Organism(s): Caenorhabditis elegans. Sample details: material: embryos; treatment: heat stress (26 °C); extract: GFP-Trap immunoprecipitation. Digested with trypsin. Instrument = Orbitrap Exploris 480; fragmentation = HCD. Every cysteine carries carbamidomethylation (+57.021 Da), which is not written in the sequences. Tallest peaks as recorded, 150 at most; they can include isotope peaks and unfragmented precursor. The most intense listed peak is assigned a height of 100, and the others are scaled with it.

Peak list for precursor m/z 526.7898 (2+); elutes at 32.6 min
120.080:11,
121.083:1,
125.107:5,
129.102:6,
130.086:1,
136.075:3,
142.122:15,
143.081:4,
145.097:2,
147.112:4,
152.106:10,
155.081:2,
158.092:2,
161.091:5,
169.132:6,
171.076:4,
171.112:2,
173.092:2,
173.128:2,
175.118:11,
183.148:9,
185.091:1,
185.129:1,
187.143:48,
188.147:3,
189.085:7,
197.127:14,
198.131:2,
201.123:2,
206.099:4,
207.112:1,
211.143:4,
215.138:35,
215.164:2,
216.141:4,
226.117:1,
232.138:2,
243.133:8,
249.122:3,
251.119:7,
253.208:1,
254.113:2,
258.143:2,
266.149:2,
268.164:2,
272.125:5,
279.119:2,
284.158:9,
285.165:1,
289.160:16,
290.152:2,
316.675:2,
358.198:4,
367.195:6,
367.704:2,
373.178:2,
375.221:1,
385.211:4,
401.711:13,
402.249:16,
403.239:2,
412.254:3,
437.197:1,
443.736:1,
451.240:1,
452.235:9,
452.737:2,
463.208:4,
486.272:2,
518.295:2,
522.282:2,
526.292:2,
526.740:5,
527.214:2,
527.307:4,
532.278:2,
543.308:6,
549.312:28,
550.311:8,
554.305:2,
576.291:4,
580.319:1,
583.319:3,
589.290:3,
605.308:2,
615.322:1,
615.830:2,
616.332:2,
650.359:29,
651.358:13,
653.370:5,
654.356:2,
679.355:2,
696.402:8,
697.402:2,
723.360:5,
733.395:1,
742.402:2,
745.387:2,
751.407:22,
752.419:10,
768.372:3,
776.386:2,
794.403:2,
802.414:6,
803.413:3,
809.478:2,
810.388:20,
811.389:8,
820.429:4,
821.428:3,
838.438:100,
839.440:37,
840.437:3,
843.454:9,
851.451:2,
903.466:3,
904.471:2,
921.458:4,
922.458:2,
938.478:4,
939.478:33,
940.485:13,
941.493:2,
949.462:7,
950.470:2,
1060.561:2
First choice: LTSTTFLGGR
Probability correct: 0.99
Lower-ranked matches: none found
Modifications: none; Formula: C46H77N13O15; Theoretical neutral mass: 1051.5662 Da; Precursor mass error: -1.1 ppm; Matched intensity: 59%; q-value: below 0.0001; Protein match: Protein ECT2 (ect-2, Q9U364); Protein's organism: Caenorhabditis elegans; Neutral mass: 1051.565 Da; Order taken from the database: none
Identified fragments: y(8) = 838.438; a(2) = 187.143; y(8) iso1 = 839.440; b(2) = 215.138; y(9) = 939.478; y(6) = 650.359; y(5) = 549.312; y(7) = 751.407; y(4) = 402.249; y(3) = 289.160; b(2)-H2O = 197.127; y(9) iso1 = 940.485; y(6) iso1 = 651.358; Imm-F = 120.080; y(1) = 175.118; b(3)-H2O = 284.158; y(5) iso1 = 550.311; internal-TS = 189.085; internal-TS-CO = 161.091; y(8)-H2O = 820.429; internal-TS-H2O = 171.076; b(2) iso1 = 216.141; y(8) iso2 = 840.437; a(2) iso1 = 188.147; y(8)-H2O iso1 = 821.428; internal-TF = 249.122; y(1)-NH3 = 158.092; y(2) = 232.138; internal-LG = 171.112; b(2)-H2O iso1 = 198.131; y(9) iso2 = 941.493; y(6)-H2O²⁺ = 316.675; y(7)-H2O = 733.395; Imm-F iso1 = 121.083; b(3)-H2O iso1 = 285.165